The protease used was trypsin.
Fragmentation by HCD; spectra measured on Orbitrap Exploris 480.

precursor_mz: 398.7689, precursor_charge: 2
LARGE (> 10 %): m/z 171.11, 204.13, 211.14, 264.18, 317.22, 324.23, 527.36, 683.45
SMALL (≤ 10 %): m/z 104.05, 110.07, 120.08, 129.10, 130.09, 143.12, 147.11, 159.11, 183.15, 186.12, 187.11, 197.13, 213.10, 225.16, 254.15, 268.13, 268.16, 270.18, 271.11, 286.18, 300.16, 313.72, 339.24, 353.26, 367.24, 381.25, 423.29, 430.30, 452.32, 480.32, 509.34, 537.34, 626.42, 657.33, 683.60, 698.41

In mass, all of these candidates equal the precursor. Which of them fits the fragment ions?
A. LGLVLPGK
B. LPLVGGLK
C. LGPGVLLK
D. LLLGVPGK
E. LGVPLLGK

Select E (LGVPLLGK).

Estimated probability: 0.99
Matched peaks: 129.10 is y1-H2O, 130.09 is y1-NH3, 143.12 is a2, 147.11 is y1, 171.11 is b2, 183.15 is int. PL-CO, 186.12 is y2-H2O, 187.11 is y2-NH3, 197.13 is int. VP, 204.13 is y2, 211.14 is int. PL, 254.15 is int. GVP, 264.18 is y5(2+), 270.18 is b3, 313.72 is y6(2+), 317.22 is y3, 324.23 is int. PLL, 339.24 is a4, 367.24 is b4, 381.25 is int. PLLG, 423.29 is int. VPLL, 430.30 is y4, 452.32 is a5, 480.32 is b5, 527.36 is y5, 626.42 is y6, 683.45 is y7